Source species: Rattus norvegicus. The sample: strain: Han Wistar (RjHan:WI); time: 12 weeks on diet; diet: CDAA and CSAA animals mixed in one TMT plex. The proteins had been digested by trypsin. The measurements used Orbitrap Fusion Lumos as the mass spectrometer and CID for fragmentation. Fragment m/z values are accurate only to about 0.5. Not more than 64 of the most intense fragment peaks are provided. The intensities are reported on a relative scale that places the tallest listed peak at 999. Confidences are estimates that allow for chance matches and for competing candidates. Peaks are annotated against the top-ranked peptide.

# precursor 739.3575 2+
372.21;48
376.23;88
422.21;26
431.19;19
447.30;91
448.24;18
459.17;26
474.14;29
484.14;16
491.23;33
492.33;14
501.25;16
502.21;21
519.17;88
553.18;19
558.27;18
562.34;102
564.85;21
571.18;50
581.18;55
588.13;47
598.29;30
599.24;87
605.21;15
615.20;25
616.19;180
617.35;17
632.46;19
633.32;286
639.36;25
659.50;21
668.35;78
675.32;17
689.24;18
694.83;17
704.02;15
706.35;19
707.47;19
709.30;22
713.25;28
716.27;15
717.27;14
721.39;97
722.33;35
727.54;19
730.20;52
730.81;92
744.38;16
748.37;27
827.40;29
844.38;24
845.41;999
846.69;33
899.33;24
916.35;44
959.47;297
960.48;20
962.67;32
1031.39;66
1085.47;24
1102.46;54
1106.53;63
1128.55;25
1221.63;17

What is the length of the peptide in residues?
The peptide is 12 residues long.

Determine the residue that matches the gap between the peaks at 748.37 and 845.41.
A residue mass of 97.05, that of proline (P), matches the observed gap of 97.04.

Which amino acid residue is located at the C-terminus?
Lysine (K).

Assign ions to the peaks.
ion	m/z
y1	376.23
y2	447.30
y3	562.34
y4	633.32
y5	748.37
y6	845.41
y7	959.47
y8	1106.53
y10^2	668.35
b4	372.21
b5	519.17
b7	730.20
b9	916.35
b10	1031.39
b11	1102.46
b5-NH3	502.21
b6-H2O	615.20
b6-NH3	616.19
b7-NH3	713.25
b9-NH3	899.33
b11-NH3	1085.47
a5	491.23
y2 13C	448.24
b6-NH3 13C	617.35
y7 13C	960.48

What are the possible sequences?
#1 AANDFNPDADAK[+229.1629] - near certain

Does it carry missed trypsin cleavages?
No missed cleavages.